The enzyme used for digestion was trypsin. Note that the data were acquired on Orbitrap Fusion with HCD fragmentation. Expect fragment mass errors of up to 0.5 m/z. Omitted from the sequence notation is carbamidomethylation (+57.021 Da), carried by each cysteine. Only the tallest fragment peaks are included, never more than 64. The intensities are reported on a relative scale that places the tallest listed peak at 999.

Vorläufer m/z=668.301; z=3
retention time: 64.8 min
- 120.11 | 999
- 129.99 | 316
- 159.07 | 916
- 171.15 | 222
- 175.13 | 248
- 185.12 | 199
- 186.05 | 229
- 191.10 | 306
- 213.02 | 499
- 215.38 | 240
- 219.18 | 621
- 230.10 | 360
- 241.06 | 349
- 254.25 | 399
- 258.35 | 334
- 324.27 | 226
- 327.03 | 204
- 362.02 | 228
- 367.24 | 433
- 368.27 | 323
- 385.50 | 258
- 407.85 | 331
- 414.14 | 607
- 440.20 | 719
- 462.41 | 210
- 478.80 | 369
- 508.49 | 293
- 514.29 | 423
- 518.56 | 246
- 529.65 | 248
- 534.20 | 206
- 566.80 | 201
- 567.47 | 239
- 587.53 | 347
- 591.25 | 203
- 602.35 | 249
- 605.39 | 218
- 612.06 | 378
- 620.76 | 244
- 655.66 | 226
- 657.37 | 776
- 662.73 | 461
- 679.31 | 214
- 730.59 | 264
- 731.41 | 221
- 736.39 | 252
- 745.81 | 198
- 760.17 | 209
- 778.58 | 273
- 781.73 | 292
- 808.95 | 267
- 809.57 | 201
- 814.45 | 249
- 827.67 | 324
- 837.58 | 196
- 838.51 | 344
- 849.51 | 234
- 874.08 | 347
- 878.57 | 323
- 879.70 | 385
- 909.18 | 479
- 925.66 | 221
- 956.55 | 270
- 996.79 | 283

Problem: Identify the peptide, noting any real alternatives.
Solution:
  WAEEMVETAEGIDEHTR (confident, 99%)

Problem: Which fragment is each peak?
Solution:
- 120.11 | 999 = ?
- 129.99 | 316 = ?
- 159.07 | 916 = imm(W)
- 171.15 | 222 = ?
- 175.13 | 248 = y1
- 185.12 | 199 = ?
- 186.05 | 229 = ?
- 191.10 | 306 = ?
- 213.02 | 499 = ?
- 215.38 | 240 = ?
- 219.18 | 621 = ?
- 230.10 | 360 = a2
- 241.06 | 349 = ?
- 254.25 | 399 = ?
- 258.35 | 334 = b2
- 324.27 | 226 = ?
- 327.03 | 204 = ?
- 362.02 | 228 = ?
- 367.24 | 433 = ?
- 368.27 | 323 = ?
- 385.50 | 258 = ?
- 407.85 | 331 = ?
- 414.14 | 607 = ?
- 440.20 | 719 = ?
- 462.41 | 210 = ?
- 478.80 | 369 = y8++
- 508.49 | 293 = ?
- 514.29 | 423 = y9++
- 518.56 | 246 = ?
- 529.65 | 248 = ?
- 534.20 | 206 = ?
- 566.80 | 201 = ?
- 567.47 | 239 = ?
- 587.53 | 347 = ?
- 591.25 | 203 = ?
- 602.35 | 249 = ?
- 605.39 | 218 = ?
- 612.06 | 378 = ?
- 620.76 | 244 = ?
- 655.66 | 226 = ?
- 657.37 | 776 = y5
- 662.73 | 461 = p-H2O+++
- 679.31 | 214 = y12++
- 730.59 | 264 = ?
- 731.41 | 221 = ?
- 736.39 | 252 = ?
- 745.81 | 198 = ?
- 760.17 | 209 = ?
- 778.58 | 273 = ?
- 781.73 | 292 = ?
- 808.95 | 267 = y14++
- 809.57 | 201 = ?
- 814.45 | 249 = ?
- 827.67 | 324 = y7
- 837.58 | 196 = ?
- 838.51 | 344 = ?
- 849.51 | 234 = ?
- 874.08 | 347 = ?
- 878.57 | 323 = ?
- 879.70 | 385 = ?
- 909.18 | 479 = y16++
- 925.66 | 221 = ?
- 956.55 | 270 = y8
- 996.79 | 283 = ?

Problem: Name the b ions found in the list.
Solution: b2.

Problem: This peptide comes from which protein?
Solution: Poly(3-hydroxyalkanoate) polymerase (phaC, P52070), residues 143 to 159 (other genes whose proteins hold it: 1).